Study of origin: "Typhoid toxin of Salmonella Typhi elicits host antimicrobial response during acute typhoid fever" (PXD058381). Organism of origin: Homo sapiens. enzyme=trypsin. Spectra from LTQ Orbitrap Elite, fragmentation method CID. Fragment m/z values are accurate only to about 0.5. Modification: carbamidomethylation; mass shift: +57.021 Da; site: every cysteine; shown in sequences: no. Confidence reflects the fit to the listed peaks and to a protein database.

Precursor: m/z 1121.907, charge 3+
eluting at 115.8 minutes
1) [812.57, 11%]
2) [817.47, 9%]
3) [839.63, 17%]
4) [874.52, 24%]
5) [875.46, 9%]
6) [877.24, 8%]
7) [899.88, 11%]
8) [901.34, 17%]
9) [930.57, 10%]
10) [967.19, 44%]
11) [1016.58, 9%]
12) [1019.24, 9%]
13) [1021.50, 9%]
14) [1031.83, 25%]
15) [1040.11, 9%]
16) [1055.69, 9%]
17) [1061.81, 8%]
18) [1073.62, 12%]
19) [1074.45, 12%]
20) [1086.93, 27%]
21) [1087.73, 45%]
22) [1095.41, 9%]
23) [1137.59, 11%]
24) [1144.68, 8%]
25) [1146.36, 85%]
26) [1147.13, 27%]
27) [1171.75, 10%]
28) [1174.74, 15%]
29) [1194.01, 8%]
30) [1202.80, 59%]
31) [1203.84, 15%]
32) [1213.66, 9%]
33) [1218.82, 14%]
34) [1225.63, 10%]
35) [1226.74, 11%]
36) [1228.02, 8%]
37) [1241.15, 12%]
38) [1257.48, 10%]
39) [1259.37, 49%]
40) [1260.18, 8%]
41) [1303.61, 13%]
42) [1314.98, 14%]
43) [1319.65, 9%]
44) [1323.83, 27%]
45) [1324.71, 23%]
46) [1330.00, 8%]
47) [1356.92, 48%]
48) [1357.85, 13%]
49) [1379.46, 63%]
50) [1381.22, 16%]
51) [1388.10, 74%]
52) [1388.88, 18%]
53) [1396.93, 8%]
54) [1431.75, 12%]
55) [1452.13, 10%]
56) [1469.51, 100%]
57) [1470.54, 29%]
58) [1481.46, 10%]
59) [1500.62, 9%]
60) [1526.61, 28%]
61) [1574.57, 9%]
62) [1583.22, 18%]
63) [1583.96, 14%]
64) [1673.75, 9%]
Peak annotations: {"y16 2+": 874.52, "y8": 901.34, "y18 2+": 967.19, "y9": 1016.58, "y19 2+": 1031.83, "y28 3+ or b9-H2O": 1055.69, "b9": 1073.62, "y20 2+": 1095.41, "y10": 1144.68, "y21 2+": 1146.36, "b21 2+ or b10": 1174.74, "y22 2+": 1202.80, "y23 2+": 1259.37, "y24 2+": 1323.83, "y25 2+": 1388.10, "b12": 1431.75, "y26 2+": 1469.51, "y28 2+": 1583.22}
Hits:
* AQNLYQELLTQEGQASFQGLKDNVFD[Dehydrated]GLVR	tentative, 55%
* AQNLYQELLTQEGQASFQGLKD[Dehydrated]NVFDGLVR	speculative, 25%
Too few site-determining ions to place the modification firmly.